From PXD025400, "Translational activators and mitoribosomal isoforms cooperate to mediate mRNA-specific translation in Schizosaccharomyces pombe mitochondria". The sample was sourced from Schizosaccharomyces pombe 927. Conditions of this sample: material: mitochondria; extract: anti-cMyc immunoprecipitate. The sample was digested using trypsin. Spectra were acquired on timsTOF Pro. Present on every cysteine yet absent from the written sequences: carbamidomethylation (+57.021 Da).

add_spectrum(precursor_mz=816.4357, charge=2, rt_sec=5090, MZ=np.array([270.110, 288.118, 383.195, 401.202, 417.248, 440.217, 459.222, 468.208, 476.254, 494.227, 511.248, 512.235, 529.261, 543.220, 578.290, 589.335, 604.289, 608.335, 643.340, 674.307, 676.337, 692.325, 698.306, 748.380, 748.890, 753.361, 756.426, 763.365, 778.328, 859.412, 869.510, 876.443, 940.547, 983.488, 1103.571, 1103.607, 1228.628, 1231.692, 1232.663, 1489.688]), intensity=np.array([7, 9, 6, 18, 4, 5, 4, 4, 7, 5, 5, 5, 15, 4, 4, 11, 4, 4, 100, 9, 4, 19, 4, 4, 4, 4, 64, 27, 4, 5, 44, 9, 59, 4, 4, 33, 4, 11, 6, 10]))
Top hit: ASELQYAIIPELER
Reliability: 0.99
Mods: none | Chemical formula: C73H118N18O24 | Theoretical neutral mass: 1630.8566 Da | Precursor mass error: +0.1 ppm | Explained intensity: 81% | Bond coverage: 8 of 13 | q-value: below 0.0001 | Species: Schizosaccharomyces pombe | Neutral mass: 1630.857 Da | Order taken from the database: A1-E3, P10-E11, L12-R14
Peak labels: 270.11 -> b3-H2O; 288.12 -> b3; 383.20 -> b4-H2O; 401.20 -> b4; 417.25 -> y3; 476.25 -> internal LQYA; 511.25 -> b5-H2O; 512.24 -> b5-NH3; 529.26 -> b5; 643.34 -> y5; 674.31 -> b6-H2O; 692.33 -> b6; 756.43 -> y6; 763.37 -> b7; 859.41 -> b8-NH3; 869.51 -> y7; 876.44 -> b8; 940.55 -> y8; 1103.61 -> y9